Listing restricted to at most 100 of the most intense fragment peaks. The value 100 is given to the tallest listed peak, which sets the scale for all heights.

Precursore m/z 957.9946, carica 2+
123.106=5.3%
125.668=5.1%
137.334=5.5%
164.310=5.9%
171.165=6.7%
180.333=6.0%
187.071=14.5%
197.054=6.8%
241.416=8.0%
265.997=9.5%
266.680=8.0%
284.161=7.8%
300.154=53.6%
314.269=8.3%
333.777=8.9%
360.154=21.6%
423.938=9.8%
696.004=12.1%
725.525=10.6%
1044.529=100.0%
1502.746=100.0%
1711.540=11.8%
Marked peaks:
1044.53: y9
1502.75: y13
187.07: b2 +GE
300.15: b3 +L
360.15: int(PDF)
Peptide call: GELIPDFVPLELQDSSR
Assignment confidence: 90%
Chemical formula: C85H135N21O29 | Monoisotopic mass: 1913.9735 Da | Precursor mass error: +0.6 ppm | Share of listed intensity explained: 68% | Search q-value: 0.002 | Observed mass: 1913.975 Da

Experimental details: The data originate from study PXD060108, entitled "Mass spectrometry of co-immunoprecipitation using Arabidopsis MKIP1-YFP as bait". Species sampled: Arabidopsis thaliana. Soluble leaf proteins immunoprecipitated with anti-YFP µMACS beads; TCA precipitation, microwave trypsin digestion, optional Phoenix cleanup; nanoAcquity C18 90-min gradient, Q Exactive DDA top12 HCD; MaxQuant. Conditions of this sample: strain: Col-0; extract: anti-YFP co-immunoprecipitate. The protease used was trypsin. Data were collected on Q Exactive. Peaks come from MaxQuant's processed lists, in which most multiply charged fragments are given as 1+.